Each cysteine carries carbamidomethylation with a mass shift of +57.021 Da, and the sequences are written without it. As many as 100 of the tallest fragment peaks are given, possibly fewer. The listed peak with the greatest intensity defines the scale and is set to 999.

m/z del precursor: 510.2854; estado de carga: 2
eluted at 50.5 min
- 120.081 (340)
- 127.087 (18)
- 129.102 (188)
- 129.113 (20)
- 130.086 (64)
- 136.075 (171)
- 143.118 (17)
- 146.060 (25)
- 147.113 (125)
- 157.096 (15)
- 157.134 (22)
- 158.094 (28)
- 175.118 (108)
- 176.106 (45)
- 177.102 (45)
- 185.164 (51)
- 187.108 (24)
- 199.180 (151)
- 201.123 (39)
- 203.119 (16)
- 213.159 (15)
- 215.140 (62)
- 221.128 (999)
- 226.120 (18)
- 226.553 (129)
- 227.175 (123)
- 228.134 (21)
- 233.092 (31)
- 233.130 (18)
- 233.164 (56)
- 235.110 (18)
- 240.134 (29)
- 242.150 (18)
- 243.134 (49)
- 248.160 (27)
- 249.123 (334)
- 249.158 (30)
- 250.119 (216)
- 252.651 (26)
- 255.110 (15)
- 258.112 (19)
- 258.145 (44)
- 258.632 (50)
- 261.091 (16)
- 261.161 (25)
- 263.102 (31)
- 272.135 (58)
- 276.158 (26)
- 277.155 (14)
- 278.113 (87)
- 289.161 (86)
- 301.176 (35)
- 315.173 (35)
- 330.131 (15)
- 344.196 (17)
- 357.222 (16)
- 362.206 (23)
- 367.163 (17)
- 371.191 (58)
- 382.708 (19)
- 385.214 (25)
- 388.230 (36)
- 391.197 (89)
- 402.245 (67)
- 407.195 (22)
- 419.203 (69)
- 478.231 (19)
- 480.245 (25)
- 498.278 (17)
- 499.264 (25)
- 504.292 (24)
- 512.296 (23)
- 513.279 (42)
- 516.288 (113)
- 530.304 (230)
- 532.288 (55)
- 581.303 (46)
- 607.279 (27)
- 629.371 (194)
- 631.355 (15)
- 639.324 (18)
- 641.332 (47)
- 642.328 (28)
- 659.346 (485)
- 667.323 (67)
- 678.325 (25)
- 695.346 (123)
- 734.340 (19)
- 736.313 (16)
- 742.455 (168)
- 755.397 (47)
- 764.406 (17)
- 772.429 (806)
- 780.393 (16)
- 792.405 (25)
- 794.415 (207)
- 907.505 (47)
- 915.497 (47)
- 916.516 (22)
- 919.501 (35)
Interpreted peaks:
mz,ion
129.11,immonium R
136.08,immonium Y
158.09,y1-NH3
175.12,y1
250.12,a2
272.14,y3-NH3
278.11,b2
289.16,y3
388.23,y4
391.20,b3
499.26,y5-NH3
516.29,y5
629.37,y6
742.46,y7
Shortlist:
- NYLIQVGGR - 0.99
Modified residues: none
Calculated mass: 1018.5560 Da
Species: Fervidobacterium pennivorans
Peptide ends: one end was not made by the enzyme

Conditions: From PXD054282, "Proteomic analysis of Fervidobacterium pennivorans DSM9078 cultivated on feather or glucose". The sample was prepared from Fervidobacterium pennivorans DSM 9078. Sample conditions: strain: DSM 9078; genome: CP003260. Protease: trypsin. Run on Orbitrap Exploris 480.